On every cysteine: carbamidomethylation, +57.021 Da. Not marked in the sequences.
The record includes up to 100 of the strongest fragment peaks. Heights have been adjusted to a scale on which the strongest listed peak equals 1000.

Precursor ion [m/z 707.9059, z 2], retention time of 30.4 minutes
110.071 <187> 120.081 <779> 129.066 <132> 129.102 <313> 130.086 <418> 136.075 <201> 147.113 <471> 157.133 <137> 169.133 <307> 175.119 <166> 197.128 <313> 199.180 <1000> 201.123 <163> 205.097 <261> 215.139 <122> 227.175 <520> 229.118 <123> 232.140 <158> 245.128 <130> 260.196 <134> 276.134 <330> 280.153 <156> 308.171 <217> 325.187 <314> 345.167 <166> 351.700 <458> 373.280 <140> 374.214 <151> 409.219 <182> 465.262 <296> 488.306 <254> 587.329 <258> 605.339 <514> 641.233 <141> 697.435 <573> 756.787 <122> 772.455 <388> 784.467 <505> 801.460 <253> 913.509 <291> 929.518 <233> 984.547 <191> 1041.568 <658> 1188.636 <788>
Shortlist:
1) LIFGAESPLLAAGR 70%
2) LLFGAESPLLAAGR 30%
The I/L forms fit the peaks equally well.
Neutral mass: 1413.797 Da
Assignments (first sequence): y1 (175.119), y2 (232.140), y4 (374.214), y7 (697.435), y8 (784.467), y9 (913.509), y10 (984.547), y11 (1041.568), y12 (1188.636), b2 (227.175), a2 (199.180), internal-GA (129.066), internal-FG (205.097), internal-FGA (276.134), immonium F (120.081)

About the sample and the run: Experimental condition: material: biological traces on historical clothing; extract: SDS-PAGE single band, trypsin digest. Proteolysis: trypsin. The peptides were measured on Orbitrap Astral.